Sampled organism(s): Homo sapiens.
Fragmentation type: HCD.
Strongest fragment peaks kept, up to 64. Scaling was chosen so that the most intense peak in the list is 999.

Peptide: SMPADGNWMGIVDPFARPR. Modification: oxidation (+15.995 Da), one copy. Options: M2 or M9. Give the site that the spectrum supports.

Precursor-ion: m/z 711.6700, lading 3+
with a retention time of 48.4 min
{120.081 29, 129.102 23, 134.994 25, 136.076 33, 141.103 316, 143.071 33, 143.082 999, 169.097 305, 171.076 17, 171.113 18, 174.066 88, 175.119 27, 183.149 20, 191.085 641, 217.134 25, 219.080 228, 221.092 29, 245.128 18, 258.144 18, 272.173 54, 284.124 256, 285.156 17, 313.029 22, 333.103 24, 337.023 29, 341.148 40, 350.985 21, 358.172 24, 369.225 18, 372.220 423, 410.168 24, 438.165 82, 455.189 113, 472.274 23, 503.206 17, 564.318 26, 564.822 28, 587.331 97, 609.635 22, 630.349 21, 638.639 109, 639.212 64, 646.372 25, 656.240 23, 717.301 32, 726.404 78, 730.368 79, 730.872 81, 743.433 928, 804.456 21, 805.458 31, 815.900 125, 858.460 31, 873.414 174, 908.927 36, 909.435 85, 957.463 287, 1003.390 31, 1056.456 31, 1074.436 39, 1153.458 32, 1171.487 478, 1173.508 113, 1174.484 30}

So it is M9: SMPADGNWM[Oxidation]GIVDPFARPR. The site that agrees with b2 at 219.080, y12^2 at 730.872 and y16^2 at 909.435 is M9 and not M2.

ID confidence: 99%
Marked peaks:
175.119	y1
272.173	y2
646.372	y5
743.433	y6
372.220	y6^2
858.460	y7
564.318	y10^2
730.872	y12^2
909.435	y16^2
219.080	b2
726.404	y6-NH3
656.240	b7-NH3
191.085	a2
284.124	PAD internal
341.148	PADG internal
455.189	PADGN internal
120.081	imm F
564.822	y10^2 iso1